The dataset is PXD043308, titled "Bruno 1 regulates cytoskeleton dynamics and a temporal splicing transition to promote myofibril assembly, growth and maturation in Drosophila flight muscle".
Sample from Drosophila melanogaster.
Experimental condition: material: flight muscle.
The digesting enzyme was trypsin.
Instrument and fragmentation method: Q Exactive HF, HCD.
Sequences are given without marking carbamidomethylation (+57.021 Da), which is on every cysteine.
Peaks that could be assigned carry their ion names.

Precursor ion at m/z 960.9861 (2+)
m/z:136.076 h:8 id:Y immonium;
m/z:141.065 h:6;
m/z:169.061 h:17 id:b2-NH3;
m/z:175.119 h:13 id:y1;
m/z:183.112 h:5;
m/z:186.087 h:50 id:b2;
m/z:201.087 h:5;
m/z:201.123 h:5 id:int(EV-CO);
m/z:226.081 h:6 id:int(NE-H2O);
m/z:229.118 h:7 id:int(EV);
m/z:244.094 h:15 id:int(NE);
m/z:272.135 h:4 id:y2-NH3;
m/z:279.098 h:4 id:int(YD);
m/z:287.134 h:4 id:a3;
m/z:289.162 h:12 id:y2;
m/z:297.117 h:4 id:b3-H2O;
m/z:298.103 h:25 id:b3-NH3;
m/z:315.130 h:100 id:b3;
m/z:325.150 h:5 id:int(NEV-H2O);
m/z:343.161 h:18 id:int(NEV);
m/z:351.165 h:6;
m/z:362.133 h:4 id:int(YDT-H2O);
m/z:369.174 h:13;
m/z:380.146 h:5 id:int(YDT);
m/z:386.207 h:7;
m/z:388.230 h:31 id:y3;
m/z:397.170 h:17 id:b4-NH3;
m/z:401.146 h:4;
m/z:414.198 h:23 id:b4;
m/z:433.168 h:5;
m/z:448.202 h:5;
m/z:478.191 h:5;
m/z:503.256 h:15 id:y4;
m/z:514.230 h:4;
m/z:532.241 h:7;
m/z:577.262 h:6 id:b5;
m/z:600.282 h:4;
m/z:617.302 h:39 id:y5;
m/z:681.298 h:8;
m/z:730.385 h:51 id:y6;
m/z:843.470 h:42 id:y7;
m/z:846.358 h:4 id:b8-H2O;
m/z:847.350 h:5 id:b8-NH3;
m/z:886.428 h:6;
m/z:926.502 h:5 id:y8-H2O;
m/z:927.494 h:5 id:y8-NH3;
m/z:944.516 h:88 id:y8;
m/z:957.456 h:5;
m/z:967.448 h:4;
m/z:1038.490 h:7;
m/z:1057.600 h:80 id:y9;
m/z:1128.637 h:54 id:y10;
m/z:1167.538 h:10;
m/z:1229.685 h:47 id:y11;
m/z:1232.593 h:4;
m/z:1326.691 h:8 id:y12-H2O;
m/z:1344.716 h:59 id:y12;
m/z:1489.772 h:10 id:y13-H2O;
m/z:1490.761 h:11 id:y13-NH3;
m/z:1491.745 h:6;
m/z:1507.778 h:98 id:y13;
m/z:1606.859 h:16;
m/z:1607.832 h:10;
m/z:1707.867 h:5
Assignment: ANEVYDTALTLLNDVNR - high
PTMs: none
Formula: C82H133N23O30
Share of listed intensity explained: 86%
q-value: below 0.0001
Protein's organism: Drosophila melanogaster
Neutral mass: 1919.958 Da
Order taken from the database: A1-N2